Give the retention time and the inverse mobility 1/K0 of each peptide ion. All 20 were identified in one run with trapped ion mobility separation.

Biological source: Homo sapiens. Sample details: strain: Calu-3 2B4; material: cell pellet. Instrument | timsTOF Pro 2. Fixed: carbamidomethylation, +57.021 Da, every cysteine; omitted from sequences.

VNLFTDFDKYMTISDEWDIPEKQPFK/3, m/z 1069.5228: 52.0 min, 1/K0 1.153
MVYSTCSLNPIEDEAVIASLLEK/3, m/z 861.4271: 55.8 min, 1/K0 1.098
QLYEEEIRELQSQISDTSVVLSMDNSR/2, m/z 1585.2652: 51.2 min, 1/K0 1.494
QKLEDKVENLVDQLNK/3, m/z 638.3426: 37.7 min, 1/K0 0.859
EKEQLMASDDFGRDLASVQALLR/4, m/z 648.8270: 48.4 min, 1/K0 0.909
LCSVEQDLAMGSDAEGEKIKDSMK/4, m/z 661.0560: 36.3 min, 1/K0 0.927
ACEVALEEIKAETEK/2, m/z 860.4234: 30.9 min, 1/K0 1.150
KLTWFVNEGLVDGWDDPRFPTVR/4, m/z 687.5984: 48.8 min, 1/K0 0.926
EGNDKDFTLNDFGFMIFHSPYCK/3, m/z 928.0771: 50.0 min, 1/K0 1.003
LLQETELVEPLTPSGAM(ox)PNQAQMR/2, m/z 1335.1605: 42.2 min, 1/K0 1.357
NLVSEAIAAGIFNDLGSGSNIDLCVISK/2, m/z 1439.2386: 56.0 min, 1/K0 1.476
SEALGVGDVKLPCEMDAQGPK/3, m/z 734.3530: 38.1 min, 1/K0 0.916
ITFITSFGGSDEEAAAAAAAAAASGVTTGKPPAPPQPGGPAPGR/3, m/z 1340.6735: 49.2 min, 1/K0 1.480
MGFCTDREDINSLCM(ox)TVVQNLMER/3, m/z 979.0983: 50.0 min, 1/K0 1.035
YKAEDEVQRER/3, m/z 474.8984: 10.1 min, 1/K0 0.763
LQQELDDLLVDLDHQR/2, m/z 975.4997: 46.1 min, 1/K0 1.229
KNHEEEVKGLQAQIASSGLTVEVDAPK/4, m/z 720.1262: 35.9 min, 1/K0 1.027
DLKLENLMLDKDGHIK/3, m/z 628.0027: 36.0 min, 1/K0 0.912
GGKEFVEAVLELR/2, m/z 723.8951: 43.3 min, 1/K0 1.026
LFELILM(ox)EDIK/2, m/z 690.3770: 49.9 min, 1/K0 0.973